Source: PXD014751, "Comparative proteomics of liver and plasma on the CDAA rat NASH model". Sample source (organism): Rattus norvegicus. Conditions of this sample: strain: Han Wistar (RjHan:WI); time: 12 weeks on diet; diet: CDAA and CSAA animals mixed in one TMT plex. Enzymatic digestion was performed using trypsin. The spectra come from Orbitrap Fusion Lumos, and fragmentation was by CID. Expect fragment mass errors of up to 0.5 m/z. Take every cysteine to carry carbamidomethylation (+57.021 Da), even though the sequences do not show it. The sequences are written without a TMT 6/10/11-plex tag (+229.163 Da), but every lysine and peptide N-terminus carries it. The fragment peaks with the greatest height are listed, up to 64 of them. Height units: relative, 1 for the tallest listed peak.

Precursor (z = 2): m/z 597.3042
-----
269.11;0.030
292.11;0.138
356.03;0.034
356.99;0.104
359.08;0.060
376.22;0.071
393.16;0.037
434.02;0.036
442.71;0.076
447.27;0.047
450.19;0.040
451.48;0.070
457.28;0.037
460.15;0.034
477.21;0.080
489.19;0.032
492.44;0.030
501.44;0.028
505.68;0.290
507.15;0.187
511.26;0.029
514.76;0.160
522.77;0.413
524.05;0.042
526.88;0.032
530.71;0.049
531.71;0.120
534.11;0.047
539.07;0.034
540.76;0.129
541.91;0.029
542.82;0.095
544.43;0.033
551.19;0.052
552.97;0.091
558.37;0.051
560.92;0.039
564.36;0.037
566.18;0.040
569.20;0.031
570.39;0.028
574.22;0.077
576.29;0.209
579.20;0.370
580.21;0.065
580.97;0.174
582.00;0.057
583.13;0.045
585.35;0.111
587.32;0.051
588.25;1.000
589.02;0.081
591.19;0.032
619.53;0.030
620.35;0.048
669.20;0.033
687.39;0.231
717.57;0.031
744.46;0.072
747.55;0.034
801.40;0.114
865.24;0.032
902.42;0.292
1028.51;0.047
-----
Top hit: NETLGGTCL
Confidence in the match: 0.98
Not ruled out: none
PTMs: only the fixed ones
Chemical formula: C46[13C]4H85N12[15N]O18S
Mass error: -1.9 ppm
Explained intensity: 36%
Cleavages seen: 5 of 8
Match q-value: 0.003
Source protein: Dihydrolipoyl dehydrogenase, mitochondrial (Dld, Q6P6R2)
Residues: 73-81
Species: Rattus norvegicus
Measured neutral mass: 1192.594 Da
Peptide ends: one end was not made by the enzyme
Matched peaks: 292.11 -> y(2)+, 393.16 -> y(3)+, 450.19 -> y(4)+, 489.19 -> y(5)-H2O+, 507.15 -> y(5)+, 574.22 -> b(3)+, 588.25 -> precursor-H2O++, 620.35 -> y(6)+, 687.39 -> b(4)+, 744.46 -> b(5)+, 801.40 -> b(6)+, 902.42 -> b(7)+